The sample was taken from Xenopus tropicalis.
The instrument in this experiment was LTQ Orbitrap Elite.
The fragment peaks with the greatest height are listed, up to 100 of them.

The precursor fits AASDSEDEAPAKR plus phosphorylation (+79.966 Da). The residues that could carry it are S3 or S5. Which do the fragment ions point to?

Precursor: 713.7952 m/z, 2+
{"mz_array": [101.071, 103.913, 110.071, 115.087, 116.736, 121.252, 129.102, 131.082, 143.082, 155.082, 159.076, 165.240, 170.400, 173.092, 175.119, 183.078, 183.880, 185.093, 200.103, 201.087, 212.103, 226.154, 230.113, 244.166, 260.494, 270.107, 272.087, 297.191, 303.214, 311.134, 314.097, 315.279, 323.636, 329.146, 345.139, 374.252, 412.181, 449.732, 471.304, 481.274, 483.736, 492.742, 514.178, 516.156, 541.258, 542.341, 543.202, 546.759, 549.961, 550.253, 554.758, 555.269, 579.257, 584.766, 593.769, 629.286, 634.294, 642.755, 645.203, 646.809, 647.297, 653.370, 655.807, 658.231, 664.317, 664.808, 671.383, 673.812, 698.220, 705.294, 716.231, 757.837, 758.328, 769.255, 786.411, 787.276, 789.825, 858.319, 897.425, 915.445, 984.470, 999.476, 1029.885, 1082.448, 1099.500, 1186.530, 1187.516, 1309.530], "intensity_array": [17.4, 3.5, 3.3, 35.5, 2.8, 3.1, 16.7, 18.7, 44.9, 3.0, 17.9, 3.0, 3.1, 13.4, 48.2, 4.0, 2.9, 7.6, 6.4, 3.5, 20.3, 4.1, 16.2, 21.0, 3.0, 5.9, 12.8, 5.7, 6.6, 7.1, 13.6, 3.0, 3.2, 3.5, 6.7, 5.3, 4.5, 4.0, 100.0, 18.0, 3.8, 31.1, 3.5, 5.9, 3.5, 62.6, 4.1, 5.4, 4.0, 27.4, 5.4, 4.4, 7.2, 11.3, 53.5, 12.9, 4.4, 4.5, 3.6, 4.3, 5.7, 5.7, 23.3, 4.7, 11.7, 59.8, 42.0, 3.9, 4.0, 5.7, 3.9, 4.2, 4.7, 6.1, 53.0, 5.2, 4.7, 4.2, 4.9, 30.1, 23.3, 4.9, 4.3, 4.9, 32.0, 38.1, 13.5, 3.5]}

The modification sits at S5, so the peptide is AASDS(+79.97)EDEAPAKR. ion(s): b3 at 230.113, b4 at 345.139 and y9 at 1082.448 | fits: S5 | does not fit: S3.

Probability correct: 99%
Labelled peaks: 115.087 [a2]; 131.082 [int. AS-CO]; 143.082 [b2]; 159.076 [int. AS]; 173.092 [int. EA-CO]; 175.119 [y1]; 183.078 [int. EA-H2O]; 201.087 [int. EA]; 212.103 [b3-H2O]; 230.113 [b3]; 297.191 [int. PAK]; 303.214 [y2]; 345.139 [b4]; 374.252 [y3]; 471.304 [y4]; 492.742 [y9-H3PO4++]; 542.341 [y5]; 543.202 [b6-H3PO4]; 550.253 [y10-H3PO4++]; 593.769 [y11-H3PO4++]; 629.286 [y12-H3PO4++]; 642.755 [y11++]; 653.370 [y6-H2O]; 658.231 [b7-H3PO4]; 664.808 [parent-H3PO4++]; 671.383 [y6]; 786.411 [y7]; 787.276 [b8-H3PO4]; 858.319 [b9-H3PO4]; 915.445 [y8]; 984.470 [y9-H3PO4]; 1082.448 [y9]; 1099.500 [y10-H3PO4]; 1186.530 [y11-H3PO4]; 1187.516 [y11-H3PO4 iso1]